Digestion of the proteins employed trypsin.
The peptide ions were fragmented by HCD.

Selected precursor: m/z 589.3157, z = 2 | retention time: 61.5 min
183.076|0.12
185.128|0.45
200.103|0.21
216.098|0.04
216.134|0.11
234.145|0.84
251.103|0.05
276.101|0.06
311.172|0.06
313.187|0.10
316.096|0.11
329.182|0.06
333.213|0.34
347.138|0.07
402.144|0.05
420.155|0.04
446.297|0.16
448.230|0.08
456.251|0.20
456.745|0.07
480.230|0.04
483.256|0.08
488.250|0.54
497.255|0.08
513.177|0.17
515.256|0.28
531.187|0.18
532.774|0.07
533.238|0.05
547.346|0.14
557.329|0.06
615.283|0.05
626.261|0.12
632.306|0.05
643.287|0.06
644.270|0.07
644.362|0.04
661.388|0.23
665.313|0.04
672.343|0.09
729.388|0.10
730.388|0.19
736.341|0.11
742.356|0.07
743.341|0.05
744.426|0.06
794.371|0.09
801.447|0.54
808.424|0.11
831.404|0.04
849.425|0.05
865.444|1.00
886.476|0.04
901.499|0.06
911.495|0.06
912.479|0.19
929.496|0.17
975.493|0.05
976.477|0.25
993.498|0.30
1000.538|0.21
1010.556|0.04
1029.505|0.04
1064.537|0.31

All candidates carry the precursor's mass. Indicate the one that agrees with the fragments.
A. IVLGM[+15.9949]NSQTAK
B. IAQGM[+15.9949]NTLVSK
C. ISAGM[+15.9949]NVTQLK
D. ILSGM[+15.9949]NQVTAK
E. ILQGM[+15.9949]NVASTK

B
Tally of matched b and y ions: 2 for A, 13 for B, 3 for C, 3 for D and 2 for E.

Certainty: secure
Peak assignments:
- y2, 234.145
- y3, 333.213
- y4, 446.297
- y5, 547.346
- y6, 661.388
- y7, 808.424
- y8, 865.444
- y9, 993.498
- y9²⁺, 497.255
- y10, 1064.537
- y10²⁺, 532.774
- b2, 185.128
- b3, 313.187
- y2-H2O, 216.134
- y6-NH3, 644.362
- y7-CH4SO, 744.426
- y8-CH4SO, 801.447
- y9-H2O, 975.493
- y9-NH3, 976.477
- y9-H2O²⁺, 488.250
- y10-CH4SO, 1000.538
- internal-AQ, 200.103
- internal-NT, 216.098
- internal-NTL-H2O, 311.172
- internal-NTL, 329.182
- internal-GM[+15.9949]NT, 420.155